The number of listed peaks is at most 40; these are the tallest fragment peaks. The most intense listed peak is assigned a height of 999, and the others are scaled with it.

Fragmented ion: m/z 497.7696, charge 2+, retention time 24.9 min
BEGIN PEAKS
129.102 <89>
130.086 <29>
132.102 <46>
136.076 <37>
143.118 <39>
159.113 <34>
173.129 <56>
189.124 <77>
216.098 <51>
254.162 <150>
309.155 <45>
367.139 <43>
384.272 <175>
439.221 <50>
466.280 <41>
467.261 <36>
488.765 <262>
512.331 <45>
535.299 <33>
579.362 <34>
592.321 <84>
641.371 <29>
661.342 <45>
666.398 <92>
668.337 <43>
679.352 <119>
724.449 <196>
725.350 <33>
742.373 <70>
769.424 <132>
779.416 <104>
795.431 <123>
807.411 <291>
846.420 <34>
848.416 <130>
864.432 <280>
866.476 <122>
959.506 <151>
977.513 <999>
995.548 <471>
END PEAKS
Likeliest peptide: QAESLRYK, probability 0.99
Elemental formula: C43H71N13O14
Calculated mass: 993.5243 Da
Error: +0.3 ppm
Matched intensity: 20%
Cleavages seen: 6 of 7
Protein's organism: Homo sapiens
Measured neutral mass: 993.525 Da
Peak identities: 129.102: y1-H2O, 130.086: y1-NH3, 136.076: immonium Y, 466.280: y3, 488.765: parent-H2O 2+, 579.362: y4, 666.398: y5, 668.337: b6-NH3, 795.431: y6, 848.416: b7, 866.476: y7
Probably co-isolated: RPPPSGSQGL, 2+, precursor 498.27. Ions: 132.102: y1, 189.124: y2, 254.162: b2, 535.299: b5, 592.321: b6, 679.352: b7, 742.373: y8, 807.411: b8, 864.432: b9

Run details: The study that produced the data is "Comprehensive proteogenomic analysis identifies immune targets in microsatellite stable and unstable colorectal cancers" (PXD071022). The sample derives from Homo sapiens. Sample details: material: primary tumor tissue (colon); clinical group: colorectal adenocarcinoma; extract: HLA class I peptides (W6/32 immunoprecipitation). The peptides were analyzed without enzymatic digestion. Data acquired on Orbitrap Ascend.